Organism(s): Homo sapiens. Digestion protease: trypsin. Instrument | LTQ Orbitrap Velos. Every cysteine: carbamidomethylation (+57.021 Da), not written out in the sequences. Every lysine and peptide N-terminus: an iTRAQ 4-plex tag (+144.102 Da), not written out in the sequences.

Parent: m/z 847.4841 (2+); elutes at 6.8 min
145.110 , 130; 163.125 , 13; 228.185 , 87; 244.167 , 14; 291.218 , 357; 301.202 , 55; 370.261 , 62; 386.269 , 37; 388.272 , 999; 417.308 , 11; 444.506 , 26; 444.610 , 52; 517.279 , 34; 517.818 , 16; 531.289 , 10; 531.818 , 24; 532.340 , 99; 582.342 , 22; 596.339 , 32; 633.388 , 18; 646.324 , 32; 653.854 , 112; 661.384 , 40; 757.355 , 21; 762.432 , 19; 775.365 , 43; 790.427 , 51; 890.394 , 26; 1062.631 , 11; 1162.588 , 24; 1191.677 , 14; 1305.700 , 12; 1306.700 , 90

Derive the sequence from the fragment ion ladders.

The precursor sits at m/z 847.4841 with charge 2+, so the neutral mass is 1692.954 Da.

Series: b; read from: N-terminus; start: a proton (1.007):
b1 417.308: +416.301 = K(+144.10) with the terminal +144.10
b2 532.340: +115.032 = D
b3 661.384: +129.044 = E
b4 790.427: +129.043 = E
b5 1062.631: +272.204 = K(+144.10)
b6 1191.677: +129.046 = E
b7 1306.700: +115.023 = D
Gap from the last b ion to MH+ - H2O: 369.25 = a mass that would fit K(+144.10) + P

Partial sequence: KDEEKED{369.25}.

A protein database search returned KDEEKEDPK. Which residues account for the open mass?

369.25 = PK[+144.1021] (calculated 369.250)
The peptide's calculated mass is 1692.938 Da.

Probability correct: 0.90
Annotation:
* 291.218 = y1 +K
* 388.272 = y2 +P
* 417.308 = b1 +K
* 532.340 = b2 +D
* 661.384 = b3 +E
* 790.427 = b4 +E
* 1062.631 = b5 +K
* 531.818 = b5++
* 1191.677 = b6 +E
* 596.339 = b6++
* 1306.700 = b7 +D
* 653.854 = b7++
* 370.261 = y2-H2O
* 633.388 = a3
* 762.432 = a4
* 517.279 = int KED
* 646.324 = int DEEK
* 145.110 = whole tag